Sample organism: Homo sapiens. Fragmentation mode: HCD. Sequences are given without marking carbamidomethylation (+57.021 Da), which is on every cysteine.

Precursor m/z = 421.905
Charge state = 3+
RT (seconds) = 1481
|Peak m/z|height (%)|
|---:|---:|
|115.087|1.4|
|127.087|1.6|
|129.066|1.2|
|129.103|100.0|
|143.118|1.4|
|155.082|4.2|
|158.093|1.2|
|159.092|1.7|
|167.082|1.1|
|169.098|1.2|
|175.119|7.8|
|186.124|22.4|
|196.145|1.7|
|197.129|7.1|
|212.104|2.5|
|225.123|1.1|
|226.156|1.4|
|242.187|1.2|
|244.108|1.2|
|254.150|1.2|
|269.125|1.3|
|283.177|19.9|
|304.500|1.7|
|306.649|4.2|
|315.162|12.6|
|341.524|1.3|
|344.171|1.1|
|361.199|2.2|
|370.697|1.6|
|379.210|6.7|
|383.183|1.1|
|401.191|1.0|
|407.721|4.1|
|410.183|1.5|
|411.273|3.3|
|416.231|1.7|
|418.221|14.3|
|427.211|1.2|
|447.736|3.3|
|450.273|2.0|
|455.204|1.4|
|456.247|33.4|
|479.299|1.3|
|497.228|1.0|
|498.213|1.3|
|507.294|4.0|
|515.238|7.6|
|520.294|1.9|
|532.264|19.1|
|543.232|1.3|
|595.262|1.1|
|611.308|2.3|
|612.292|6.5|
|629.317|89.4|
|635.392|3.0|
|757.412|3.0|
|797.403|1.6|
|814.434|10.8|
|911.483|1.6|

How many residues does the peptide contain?
11 residues in total.

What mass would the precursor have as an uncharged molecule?
In daltons, 1262.693, from (m/z − 1.00728) × 3.

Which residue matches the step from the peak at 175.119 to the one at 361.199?
Between the peaks lies a gap of 186.080, matching tryptophan (W), for which the residue mass is 186.079.

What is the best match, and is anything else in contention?
(pyro)-QLKPGKPNGWR, probability 99%

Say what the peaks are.
PG-CO internal 127.087, PG internal 155.082, y1-NH3 158.093, imm W 159.092, y1 175.119, GK internal 186.124, a2 197.129, PN internal 212.104, b2 225.123, KP internal 226.156, LK internal 242.187, GW internal 244.108, b5 2+ 254.150, PNG internal 269.125, KPG internal 283.177, y8 3+ 304.500, y5-NH3 2+ 306.649, y5 2+ 315.162, y2-NH3 344.171, y2 361.199, y6-NH3 2+ 370.697, y6 2+ 379.210, y3-NH3 401.191, y7 2+ 407.721, KPGK internal 411.273, parent-NH3 3+ 416.231, y3 418.221, y8-NH3 2+ 447.736, b4 450.273, PNGW internal 455.204, y8 2+ 456.247, a5 479.299, b5 507.294, y4-NH3 515.238, y9 2+ 520.294, y4 532.264, y5-NH3 612.292, y5 629.317, b6 635.392, y6 757.412, y7-NH3 797.403, y7 814.434, y8 911.483